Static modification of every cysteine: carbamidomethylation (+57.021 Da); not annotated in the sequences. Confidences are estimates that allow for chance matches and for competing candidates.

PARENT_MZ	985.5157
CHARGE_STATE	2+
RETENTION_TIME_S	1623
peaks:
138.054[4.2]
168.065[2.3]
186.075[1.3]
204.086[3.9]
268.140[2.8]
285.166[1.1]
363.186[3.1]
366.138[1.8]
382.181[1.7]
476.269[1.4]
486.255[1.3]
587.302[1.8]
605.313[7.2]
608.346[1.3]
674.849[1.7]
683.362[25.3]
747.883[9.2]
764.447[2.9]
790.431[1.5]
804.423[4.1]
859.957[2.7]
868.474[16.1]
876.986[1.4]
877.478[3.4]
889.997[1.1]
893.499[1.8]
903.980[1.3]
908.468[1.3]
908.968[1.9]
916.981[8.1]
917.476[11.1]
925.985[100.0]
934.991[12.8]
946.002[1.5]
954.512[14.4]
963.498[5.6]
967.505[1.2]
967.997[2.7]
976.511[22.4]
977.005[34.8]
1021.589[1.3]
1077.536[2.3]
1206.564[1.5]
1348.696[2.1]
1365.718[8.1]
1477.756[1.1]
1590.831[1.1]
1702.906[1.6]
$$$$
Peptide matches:
1. [Gln->pyro-Glu]-QRNILREKQTDEIKDT, probability 99%
Chemical formula: C82H140N26O30 | Calculated mass: 1969.0229 Da | Protein: Alpha-S1-casein (CSN1S1, P47710) | Measured neutral mass: 1969.017 Da | Residues the ladder does not order: Q1-R2, Q9-D11
Annotation: 268.14 b2+, 363.19 y3+, 382.18 b3+, 476.27 y4+, 486.26 int DEIK, 587.30 y5-H2O+, 605.31 y5+, 608.35 b5+, 674.85 b11-NH3++, 683.36 b11++, 747.88 b12++, 764.45 b6+, 804.42 b13++, 859.96 b14-NH3++, 868.47 b14++, 893.50 b7+, 916.98 b15-H2O++, 917.48 b15-NH3++, 925.99 b15++, 976.51 precursor-H2O++, 977.01 precursor-NH3++, 1021.59 b8+, 1077.54 y9+, 1206.56 y10+, 1348.70 b11-NH3+, 1365.72 b11+, 1590.83 b13-NH3+, 1702.91 y14+

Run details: Organism: Homo sapiens. Sample details: material: breast milk. Peptides were fragmented with HCD.